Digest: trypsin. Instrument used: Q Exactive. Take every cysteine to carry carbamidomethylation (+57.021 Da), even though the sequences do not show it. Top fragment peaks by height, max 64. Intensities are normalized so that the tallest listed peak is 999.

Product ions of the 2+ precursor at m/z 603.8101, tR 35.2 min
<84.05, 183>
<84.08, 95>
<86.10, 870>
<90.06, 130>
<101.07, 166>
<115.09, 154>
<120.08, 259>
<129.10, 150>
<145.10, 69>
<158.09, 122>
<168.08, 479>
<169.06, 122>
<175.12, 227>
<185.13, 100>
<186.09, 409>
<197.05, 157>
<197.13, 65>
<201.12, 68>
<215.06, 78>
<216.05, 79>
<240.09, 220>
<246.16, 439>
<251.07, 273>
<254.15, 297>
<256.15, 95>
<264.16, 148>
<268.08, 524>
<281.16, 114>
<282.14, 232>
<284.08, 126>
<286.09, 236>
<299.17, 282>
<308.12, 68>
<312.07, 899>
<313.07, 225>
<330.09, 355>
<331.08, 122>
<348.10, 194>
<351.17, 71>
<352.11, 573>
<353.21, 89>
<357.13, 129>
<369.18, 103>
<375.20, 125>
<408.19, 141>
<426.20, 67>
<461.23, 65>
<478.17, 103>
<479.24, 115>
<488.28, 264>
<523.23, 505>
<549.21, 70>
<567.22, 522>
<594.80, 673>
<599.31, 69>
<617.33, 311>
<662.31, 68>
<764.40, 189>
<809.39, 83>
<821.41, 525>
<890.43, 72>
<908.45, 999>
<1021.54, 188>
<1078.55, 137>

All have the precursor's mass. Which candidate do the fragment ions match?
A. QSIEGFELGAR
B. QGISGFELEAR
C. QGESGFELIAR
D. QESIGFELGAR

It's B: QGISGFELEAR.

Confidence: almost certain
Ion assignments:
- imm(E-H2O), 84.05
- imm(L/I), 86.10
- a1+, 101.07
- imm(F), 120.08
- a2+, 158.09
- b2-H2O+, 168.08
- b2-NH3+, 169.06
- y1+, 175.12
- b2+, 186.09
- int(IS), 201.12
- y2+, 246.16
- b3-H2O+, 281.16
- b3-NH3+, 282.14
- b3+, 299.17
- b4-NH3+, 369.18
- y3+, 375.20
- b5-NH3+, 426.20
- y4+, 488.28
- precursor-H2O++, 594.80
- y5-H2O+, 599.31
- y5+, 617.33
- y6+, 764.40
- y7+, 821.41
- y8-H2O+, 890.43
- y8+, 908.45
- y9+, 1021.54
- y10+, 1078.55